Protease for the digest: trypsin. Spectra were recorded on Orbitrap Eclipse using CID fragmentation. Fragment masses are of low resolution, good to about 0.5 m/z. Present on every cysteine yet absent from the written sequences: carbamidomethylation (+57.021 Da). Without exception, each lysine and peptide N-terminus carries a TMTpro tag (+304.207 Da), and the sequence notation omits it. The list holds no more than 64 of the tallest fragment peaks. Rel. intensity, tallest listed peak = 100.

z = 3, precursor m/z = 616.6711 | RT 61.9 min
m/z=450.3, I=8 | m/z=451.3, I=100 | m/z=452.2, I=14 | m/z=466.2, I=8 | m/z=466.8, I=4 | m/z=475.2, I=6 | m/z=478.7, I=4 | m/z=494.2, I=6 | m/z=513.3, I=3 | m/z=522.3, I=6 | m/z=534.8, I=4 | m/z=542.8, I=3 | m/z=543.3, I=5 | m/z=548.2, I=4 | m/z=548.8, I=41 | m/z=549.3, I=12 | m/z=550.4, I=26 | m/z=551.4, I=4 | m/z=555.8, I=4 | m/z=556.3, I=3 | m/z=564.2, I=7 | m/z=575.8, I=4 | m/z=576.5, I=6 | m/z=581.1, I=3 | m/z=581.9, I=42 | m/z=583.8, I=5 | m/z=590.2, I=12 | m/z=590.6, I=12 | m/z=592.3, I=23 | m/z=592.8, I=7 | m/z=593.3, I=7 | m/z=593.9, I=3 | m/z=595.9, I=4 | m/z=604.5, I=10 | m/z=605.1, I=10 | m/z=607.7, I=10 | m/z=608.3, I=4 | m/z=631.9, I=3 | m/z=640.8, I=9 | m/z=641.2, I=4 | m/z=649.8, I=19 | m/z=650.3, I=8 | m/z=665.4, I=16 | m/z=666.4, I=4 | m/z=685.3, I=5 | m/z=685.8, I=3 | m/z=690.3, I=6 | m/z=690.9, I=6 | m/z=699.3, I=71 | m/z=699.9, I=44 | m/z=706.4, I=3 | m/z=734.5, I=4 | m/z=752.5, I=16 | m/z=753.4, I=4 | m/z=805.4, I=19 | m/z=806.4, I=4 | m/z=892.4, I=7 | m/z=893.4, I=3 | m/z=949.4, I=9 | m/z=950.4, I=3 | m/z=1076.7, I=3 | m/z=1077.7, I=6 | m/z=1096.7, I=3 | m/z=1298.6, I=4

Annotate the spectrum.
451.3 is y1 +K | 550.4 is y2 +V | 665.4 is y3 +D | 752.5 is y4 +S | 478.7 is y6++ +GF | 522.3 is y7++ +S | 548.2 is b2 +EN | 706.4 is b4 +GT | 805.4 is b5 +V | 892.4 is b6 +S | 949.4 is b7 +G | 1096.7 is b8 +F | 548.8 is b8++ | 592.3 is b9++ +S | 1298.6 is b10 +D | 649.8 is b10++ | 699.3 is b11++ +V | 734.5 is y4-H2O | 466.2 is b7-H2O++ | 640.8 is b10-H2O++ | 452.2 is y1 isotope | 551.4 is y2 isotope | 666.4 is y3 isotope | 753.4 is y4 isotope | 806.4 is b5 isotope | 893.4 is b6 isotope | 950.4 is b7 isotope

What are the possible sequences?
1. ENGTVSGFSDVK 0.99

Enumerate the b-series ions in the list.
b2, b4, b5, b6, b7, b8, b9, b10 and b11.